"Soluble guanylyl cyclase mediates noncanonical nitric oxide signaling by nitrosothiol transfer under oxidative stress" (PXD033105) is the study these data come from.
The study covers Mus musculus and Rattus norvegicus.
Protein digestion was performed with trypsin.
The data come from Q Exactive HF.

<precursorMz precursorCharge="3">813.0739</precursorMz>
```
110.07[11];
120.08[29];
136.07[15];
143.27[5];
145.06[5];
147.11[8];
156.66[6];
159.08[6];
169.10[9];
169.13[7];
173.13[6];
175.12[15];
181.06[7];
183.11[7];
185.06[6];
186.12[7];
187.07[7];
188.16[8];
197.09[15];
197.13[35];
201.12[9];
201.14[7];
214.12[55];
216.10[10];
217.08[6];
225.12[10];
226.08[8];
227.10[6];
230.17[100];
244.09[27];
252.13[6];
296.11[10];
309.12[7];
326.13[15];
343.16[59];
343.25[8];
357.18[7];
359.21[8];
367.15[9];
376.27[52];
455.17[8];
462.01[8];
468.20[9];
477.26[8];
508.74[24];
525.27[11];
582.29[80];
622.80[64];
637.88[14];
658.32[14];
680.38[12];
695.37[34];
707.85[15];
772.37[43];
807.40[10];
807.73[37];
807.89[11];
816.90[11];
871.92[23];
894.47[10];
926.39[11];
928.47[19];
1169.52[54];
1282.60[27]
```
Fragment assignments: {"y1 +K(tmt)": 376.27, "y2 +C(mmts)": 525.27, "y3 +G": 582.29, "y4 +I": 695.37, "y6 +AQ": 894.47, "b1 +(tmt)-E": 359.21, "b7^2": 508.74, "b9^2 +LD": 622.80, "b10^2 +A": 658.32, "b11^2 +V": 707.85, "b12^2 +E": 772.37, "b13^2 +A": 807.89, "b14^2 +Q": 871.92, "b15^2 +I": 928.47, "precursor-NH3^3": 807.40, "tag ion": 230.17}
Peptide: (tmt)-EGAREEDLDAVEAQIGC(mmts)K(tmt) 99%
Modified residues: a TMT 6/10/11-plex tag on the N-terminus, methylthio (MMTS) blocking on C17 and a TMT 6/10/11-plex tag on K18; Chemical formula: C95[13C]8H171N25[15N]2O36S2; Backbone bonds with an ion: 11 of 17; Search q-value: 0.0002; Neutral mass: 2436.200 Da; Order not fixed by the main ion series: G2-D7, L8-D9